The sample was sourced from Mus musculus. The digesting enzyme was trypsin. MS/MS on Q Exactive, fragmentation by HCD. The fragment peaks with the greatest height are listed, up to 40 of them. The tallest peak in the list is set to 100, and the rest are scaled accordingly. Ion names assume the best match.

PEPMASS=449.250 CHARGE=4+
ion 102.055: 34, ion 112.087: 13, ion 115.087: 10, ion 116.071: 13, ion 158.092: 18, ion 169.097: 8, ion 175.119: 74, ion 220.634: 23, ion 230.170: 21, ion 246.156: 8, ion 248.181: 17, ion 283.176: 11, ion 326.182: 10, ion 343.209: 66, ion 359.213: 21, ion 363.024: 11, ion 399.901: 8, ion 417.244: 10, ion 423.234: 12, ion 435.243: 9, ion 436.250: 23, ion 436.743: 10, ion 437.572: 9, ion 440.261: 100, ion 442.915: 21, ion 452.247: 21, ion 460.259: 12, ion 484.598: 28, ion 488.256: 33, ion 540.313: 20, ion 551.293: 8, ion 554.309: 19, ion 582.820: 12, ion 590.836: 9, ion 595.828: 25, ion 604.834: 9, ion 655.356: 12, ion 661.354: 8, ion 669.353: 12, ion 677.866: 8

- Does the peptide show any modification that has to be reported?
  Reportable modification: yes; a TMT 6/10/11-plex tag on the N-terminus.

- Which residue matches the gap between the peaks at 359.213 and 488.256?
  The gap amounts to 129.043; the matching residue is glutamate (E) at residue mass 129.043.

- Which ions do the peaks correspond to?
  175.119: y1
246.156: y2
343.209: y3
440.261: y4
220.634: y4^2+
436.250: y11^3+
359.213: b1
488.256: b2
677.866: b9^2+
452.247: b9^3+
484.598: b10^3+
158.092: y1-NH3
326.182: y3-NH3
423.234: y4-NH3
551.293: y5-H2O
554.309: b7-NH3^2+
604.834: b8-NH3^2+
669.353: b9-NH3^2+
460.259: a2
169.097: int. PA
102.055: immonium E
112.087: immonium R-NH3
230.170: intact tag

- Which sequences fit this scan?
  (tmt)-EENRRPLTEPPAR
Reliability: 0.99

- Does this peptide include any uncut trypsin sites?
  1 in total, after R4.